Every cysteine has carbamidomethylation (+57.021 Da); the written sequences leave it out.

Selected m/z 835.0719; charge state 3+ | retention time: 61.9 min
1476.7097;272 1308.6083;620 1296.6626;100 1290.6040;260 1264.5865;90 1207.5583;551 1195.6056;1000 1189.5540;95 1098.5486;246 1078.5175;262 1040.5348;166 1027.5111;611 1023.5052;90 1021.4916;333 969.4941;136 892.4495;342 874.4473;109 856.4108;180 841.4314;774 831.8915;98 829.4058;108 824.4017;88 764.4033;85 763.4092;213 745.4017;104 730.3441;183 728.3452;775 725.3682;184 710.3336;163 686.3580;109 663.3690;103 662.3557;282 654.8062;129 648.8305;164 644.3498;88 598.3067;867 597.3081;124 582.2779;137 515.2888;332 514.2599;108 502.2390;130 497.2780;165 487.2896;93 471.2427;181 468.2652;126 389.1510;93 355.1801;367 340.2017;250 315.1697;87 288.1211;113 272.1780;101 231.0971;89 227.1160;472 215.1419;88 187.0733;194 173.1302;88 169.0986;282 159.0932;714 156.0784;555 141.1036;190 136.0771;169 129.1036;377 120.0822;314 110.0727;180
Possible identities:
  KADSIFTEEGETPAWLEQMIAH - 0.99
Modifications: none
Elemental formula: C111H167N27O37S
Theoretical neutral mass: 2502.1737 Da
Cleavages seen: 17 of 21
Precursor neutral mass: 2502.194 Da
Order taken from the database: K1-D3, S4-I5, E17-Q18
Fragment ions: imm(H) (110.0727), imm(F) (120.0822), int(PA-CO) (141.1036), y1 (156.0784), imm(W) (159.0932), int(PA) (169.0986), int(AD) (187.0733), y2 (227.1160), int(GET) (288.1211), b3 (315.1697), y3 (340.2017), int(PAW) (355.1801), int(EQM) (389.1510), int(PAWL) (468.2652), y4 (471.2427), a5 (487.2896), b5-H2O (497.2780), b9-H2O²⁺ (502.2390), y8²⁺ (514.2599), b5 (515.2888), y5-NH3 (582.2779), int(PAWLE) (597.3081), y10²⁺ (598.3067), b6-H2O (644.3498), y11²⁺ (648.8305), b12²⁺ (654.8062), b6 (662.3557), y6-H2O (710.3336), int(PAWLEQ) (725.3682), y6 (728.3452), b14-NH3²⁺ (730.3441), b7-H2O (745.4017), b7 (763.4092), y7-NH3 (824.4017), precursor-NH3³⁺ (829.4058), b15²⁺ (831.8915), y7 (841.4314), b8-H2O (874.4473), b8 (892.4495), b9 (1021.4916), y8 (1027.5111), b10 (1078.5175), y9 (1098.5486), b11-H2O (1189.5540), y10 (1195.6056), b11 (1207.5583), b12-H2O (1290.6040), y11 (1296.6626), b12 (1308.6083), b14 (1476.7097)

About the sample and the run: Source species: Homo sapiens. The method of fragmentation was HCD.